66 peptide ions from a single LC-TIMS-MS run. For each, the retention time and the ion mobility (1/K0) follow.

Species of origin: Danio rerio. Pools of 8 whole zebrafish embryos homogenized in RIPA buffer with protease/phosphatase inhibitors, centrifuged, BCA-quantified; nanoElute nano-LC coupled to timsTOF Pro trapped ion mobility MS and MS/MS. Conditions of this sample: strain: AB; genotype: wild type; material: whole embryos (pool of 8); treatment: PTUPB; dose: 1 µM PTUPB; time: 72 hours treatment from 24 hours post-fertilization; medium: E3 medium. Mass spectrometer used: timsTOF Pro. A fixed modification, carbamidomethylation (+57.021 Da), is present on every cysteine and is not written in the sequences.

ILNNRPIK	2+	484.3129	22.1	0.818
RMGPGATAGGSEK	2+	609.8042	17.6	0.875
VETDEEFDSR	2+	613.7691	23.8	0.887
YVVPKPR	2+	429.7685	23.3	0.790
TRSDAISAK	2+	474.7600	14.6	0.786
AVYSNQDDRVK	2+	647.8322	19.8	0.918
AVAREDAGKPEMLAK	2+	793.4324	23.6	1.010
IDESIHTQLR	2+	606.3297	26.5	0.905
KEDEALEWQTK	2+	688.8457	27.9	0.919
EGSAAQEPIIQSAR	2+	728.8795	27.8	0.944
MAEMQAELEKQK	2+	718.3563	26.8	1.005
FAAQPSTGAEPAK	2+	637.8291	23.4	0.888
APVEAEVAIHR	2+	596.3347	27.5	0.884
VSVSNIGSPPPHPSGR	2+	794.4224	58.0	1.007
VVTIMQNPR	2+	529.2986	29.1	0.849
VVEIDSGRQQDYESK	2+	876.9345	24.4	1.083
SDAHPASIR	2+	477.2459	17.5	0.778
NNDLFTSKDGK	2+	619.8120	23.8	0.903
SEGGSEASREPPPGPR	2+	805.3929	19.5	1.009
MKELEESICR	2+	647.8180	26.9	0.926
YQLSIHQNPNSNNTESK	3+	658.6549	26.3	0.817
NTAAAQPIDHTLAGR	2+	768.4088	26.7	1.029
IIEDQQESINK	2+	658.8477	23.5	0.923
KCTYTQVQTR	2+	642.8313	19.5	0.910
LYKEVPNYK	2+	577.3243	25.0	0.906
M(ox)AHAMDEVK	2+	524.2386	18.8	0.859
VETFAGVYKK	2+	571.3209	27.6	0.877
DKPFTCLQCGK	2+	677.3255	27.4	0.940
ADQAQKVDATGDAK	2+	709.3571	17.6	0.937
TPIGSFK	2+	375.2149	26.9	0.707
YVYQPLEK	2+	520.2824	29.7	0.833
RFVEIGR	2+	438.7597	26.1	0.782
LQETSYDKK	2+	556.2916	17.9	0.851
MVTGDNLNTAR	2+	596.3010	24.0	0.876
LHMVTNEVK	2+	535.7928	24.6	0.844
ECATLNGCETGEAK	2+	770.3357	22.1	0.966
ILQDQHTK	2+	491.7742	16.2	0.802
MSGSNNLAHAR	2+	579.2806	18.8	0.896
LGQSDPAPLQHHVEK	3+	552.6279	23.4	0.774
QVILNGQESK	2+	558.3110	23.6	0.891
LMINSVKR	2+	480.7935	25.2	0.815
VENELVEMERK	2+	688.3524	29.5	0.938
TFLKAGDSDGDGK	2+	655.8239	22.9	0.941
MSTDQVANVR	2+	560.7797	24.7	0.830
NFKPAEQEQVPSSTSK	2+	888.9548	24.1	1.048
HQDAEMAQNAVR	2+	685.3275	20.9	0.909
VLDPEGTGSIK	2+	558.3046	27.7	0.863
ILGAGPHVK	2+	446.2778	23.4	0.802
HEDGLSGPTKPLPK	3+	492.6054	24.0	0.831
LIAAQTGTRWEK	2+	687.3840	27.8	0.988
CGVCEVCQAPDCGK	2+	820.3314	24.3	0.993
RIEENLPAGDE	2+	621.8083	26.9	0.865
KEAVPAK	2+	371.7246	2.5	0.709
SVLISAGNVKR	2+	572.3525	27.2	0.891
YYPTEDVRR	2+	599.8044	23.2	0.886
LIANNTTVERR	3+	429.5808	22.1	0.717
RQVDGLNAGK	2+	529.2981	19.4	0.817
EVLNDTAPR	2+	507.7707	23.3	0.818
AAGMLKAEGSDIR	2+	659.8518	26.1	0.965
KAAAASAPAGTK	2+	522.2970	14.2	0.808
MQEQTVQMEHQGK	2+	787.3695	21.3	1.024
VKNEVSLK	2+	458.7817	20.6	0.791
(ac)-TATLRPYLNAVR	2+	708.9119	62.6	0.995
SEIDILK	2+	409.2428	35.6	0.755
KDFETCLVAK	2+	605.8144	29.0	0.888
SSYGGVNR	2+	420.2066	17.9	0.734